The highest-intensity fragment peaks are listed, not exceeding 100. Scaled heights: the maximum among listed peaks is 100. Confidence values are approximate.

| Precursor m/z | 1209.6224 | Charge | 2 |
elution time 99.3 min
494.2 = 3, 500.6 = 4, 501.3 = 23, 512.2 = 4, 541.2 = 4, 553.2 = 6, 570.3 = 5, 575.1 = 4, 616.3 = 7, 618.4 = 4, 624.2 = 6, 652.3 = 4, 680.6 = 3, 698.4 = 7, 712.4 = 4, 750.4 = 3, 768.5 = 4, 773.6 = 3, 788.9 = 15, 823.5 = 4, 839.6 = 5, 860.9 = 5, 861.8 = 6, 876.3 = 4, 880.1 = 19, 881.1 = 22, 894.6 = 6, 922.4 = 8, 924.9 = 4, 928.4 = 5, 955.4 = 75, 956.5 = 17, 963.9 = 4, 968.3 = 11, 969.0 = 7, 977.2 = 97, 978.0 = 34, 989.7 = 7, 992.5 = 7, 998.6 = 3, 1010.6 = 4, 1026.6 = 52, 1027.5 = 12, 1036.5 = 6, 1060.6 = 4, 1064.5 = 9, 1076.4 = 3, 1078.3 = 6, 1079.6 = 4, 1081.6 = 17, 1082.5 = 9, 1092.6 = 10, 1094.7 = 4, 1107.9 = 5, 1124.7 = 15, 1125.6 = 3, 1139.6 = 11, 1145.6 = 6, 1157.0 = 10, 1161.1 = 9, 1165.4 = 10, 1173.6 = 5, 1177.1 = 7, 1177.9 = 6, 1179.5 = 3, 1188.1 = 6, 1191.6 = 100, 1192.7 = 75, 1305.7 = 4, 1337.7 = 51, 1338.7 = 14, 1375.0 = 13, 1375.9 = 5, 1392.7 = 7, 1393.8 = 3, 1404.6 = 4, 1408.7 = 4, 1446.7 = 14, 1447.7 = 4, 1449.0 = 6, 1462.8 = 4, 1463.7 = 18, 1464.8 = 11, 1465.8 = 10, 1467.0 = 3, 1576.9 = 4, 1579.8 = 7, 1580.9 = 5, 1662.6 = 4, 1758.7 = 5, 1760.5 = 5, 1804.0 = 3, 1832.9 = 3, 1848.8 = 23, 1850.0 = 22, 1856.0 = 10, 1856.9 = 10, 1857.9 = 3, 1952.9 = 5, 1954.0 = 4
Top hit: [Carbamidomethyl]-GLAAAEPTANGAPTLAPLEDPGATR [60%]
Fragment assignments:
ion	m/z
y5	501.3
b6	570.3
y6	616.3
b8-H2O	750.4
b8	768.5
b9	839.6
y9	955.4
y9 M+1	956.5
y20++	989.7
b11-H2O	992.5
b11	1010.6
y10	1026.6
y10 M+1	1027.5
y22++	1060.6
b12-NH3	1064.5
b12	1081.6
b12 M+1	1082.5
y11	1139.6
y13	1337.7
y13 M+1	1338.7
b15	1392.7
b15 M+1	1393.8
y14	1408.7
b16-NH3	1446.7
b16-NH3 M+1	1447.7
b16	1463.7
b16 M+1	1464.8
y15	1465.8
y16	1579.8
y16 M+1	1580.9
y19	1848.8
y19 M+1	1850.0

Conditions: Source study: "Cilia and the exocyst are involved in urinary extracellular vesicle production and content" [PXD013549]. The sample material stems from Canis lupus familiaris. Sample details: strain: MDCK; material: extracellular vesicles from conditioned medium; medium: MEM with 5% exosome-depleted FBS; extract: ultracentrifugation pellet, tryptic digest. Cleavage enzyme: trypsin. Instrument: LTQ Orbitrap Elite. Fragment m/z values are accurate only to about 0.5.